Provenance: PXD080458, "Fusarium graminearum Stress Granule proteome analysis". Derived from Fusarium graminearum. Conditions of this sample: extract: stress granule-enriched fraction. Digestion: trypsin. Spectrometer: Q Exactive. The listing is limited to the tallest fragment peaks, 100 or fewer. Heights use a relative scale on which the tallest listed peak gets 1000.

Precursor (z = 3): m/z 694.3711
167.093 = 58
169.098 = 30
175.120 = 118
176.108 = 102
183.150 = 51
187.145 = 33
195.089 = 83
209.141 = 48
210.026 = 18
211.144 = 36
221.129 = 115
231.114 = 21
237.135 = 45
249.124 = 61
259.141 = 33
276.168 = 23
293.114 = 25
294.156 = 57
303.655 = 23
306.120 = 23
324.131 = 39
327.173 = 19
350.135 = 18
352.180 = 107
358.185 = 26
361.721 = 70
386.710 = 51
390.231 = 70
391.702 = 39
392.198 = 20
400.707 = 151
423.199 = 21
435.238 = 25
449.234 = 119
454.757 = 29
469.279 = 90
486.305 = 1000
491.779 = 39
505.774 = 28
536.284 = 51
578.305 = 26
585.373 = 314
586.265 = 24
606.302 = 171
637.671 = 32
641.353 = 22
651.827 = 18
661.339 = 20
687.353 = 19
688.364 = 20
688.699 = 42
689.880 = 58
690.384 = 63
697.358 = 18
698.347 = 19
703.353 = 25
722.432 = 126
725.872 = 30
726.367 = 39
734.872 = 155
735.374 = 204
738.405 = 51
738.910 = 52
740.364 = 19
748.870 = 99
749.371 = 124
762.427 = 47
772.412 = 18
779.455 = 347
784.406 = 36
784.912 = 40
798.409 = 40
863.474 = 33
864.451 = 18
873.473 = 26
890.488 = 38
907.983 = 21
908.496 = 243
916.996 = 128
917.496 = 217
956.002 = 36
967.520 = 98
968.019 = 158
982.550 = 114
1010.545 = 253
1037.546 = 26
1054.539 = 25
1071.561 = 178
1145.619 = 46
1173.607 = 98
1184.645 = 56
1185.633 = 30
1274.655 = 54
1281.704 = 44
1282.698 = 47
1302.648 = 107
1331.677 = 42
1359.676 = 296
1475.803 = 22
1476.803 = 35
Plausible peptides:
1) FTSNRPPPLYEGHVPLTR - near certain
Modified residues: none
Chemical formula: C95H145N27O26
Monoisotopic mass: 2080.0854 Da
Precursor mass error: +2.9 ppm
Explained intensity: 86%
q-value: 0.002
Protein: 4-hydroxy-3-methoxy-5-polyprenylbenzoate decarboxylase (COQ4, A0A2H3GTG2)
Location: 31-48
Residues the ladder does not order: N4-R5, P15-L16
Peak annotations: internal GH-CO 167.093, y_1 175.120, internal PL-CO 183.150, internal GH 195.089, internal HV-CO 209.141, internal PL 211.144, a_2 221.129, b_2-H2O 231.114, internal HV 237.135, b_2 249.124, y_2-NH3 259.141, y_2 276.168, internal YE 293.114, internal GHV 294.156, b_5^2 303.655, internal EGH-H2O 306.120, internal EGH 324.131, internal YEG 350.135, b_6^2 352.180, internal SNR 358.185, y_6^2 361.721, y_7^2 390.231, b_7-H2O^2 391.702, b_7-NH3^2 392.198, b_7^2 400.707, internal EGHV 423.199, b_8^2 449.234, y_8^2 454.757, y_4-NH3 469.279, y_4 486.305, b_9^2 505.774, y_9^2 536.284, b_10-H2O^2 578.305, y_5 585.373, b_5 606.302, y_11^2 641.353, b_11^2 651.827, precursor-H2O^3 688.364, precursor-NH3^3 688.699, y_12^2 689.880, y_12^2+i 690.384, internal PPPLYE 697.358, b_6 703.353, y_6 722.432, y_13^2 738.405, y_13^2+i 738.910, b_13-NH3^2 740.364, b_13^2 748.870, b_13^2+i 749.371, y_7-NH3 762.427, y_7 779.455, b_14^2 798.409, y_15^2 873.473, y_8-H2O 890.488, y_16-H2O^2 907.983, y_8 908.496, y_16^2 916.996, y_16^2+i 917.496, y_17^2 967.520, y_17^2+i 968.019, a_9 982.550, b_9 1010.545, y_9-NH3 1054.539, y_9 1071.561, a_10 1145.619, b_10 1173.607, y_10 1184.645, a_11 1274.655, y_11 1281.704, y_11+i 1282.698, b_11 1302.648, a_12 1331.677, b_12 1359.676, y_13 1475.803, y_13+i 1476.803